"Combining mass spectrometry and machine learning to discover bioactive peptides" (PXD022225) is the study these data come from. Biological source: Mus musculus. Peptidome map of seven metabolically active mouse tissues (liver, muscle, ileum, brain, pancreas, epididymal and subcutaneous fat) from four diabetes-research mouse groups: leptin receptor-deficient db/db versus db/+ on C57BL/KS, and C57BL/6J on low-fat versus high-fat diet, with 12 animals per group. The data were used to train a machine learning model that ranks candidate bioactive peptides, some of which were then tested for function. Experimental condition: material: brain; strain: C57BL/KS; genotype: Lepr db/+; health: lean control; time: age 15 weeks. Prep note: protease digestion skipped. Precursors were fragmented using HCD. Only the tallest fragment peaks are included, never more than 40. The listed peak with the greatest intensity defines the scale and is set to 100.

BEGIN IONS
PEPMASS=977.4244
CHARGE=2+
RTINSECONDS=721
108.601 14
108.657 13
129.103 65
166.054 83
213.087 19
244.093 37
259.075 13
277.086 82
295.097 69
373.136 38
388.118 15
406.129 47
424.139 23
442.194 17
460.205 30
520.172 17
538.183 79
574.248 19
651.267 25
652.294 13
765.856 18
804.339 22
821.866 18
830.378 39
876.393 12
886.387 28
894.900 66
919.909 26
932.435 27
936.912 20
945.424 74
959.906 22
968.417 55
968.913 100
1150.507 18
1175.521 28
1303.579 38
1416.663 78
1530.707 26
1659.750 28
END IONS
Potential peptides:
1. DSKENTEKNEQINEEM[+15.9949]	firm, 99%
PTMs: oxidation on M16
Theoretical neutral mass: 1952.8269 Da
Precursor error: +3.7 ppm
Bond coverage: 12 of 15
Taxon: Mus musculus
Residues whose order the peaks leave open: K3-E4, T6-E7, N9-E10
Fragment matches: 166.054 is y1; 244.093 is int EN; 277.086 is y2-H2O; 295.097 is y2; 373.136 is int NEE; 406.129 is y3-H2O; 424.139 is y3; 442.194 is b4-H2O; 460.205 is b4; 520.172 is y4-H2O; 538.183 is y4; 574.248 is b5; 651.267 is y5; 652.294 is b11^2; 765.856 is b13^2; 804.339 is b7; 821.866 is b14-NH3^2; 830.378 is b14^2; 876.393 is y14^2; 886.387 is b15-NH3^2; 894.900 is b15^2; 919.909 is y15^2; 932.435 is b8; 945.424 is parent-CH4SO^2; 968.417 is parent-H2O^2; 968.913 is parent-NH3^2; 1150.507 is y9; 1175.521 is b10; 1303.579 is b11; 1416.663 is b12; 1530.707 is b13; 1659.750 is b14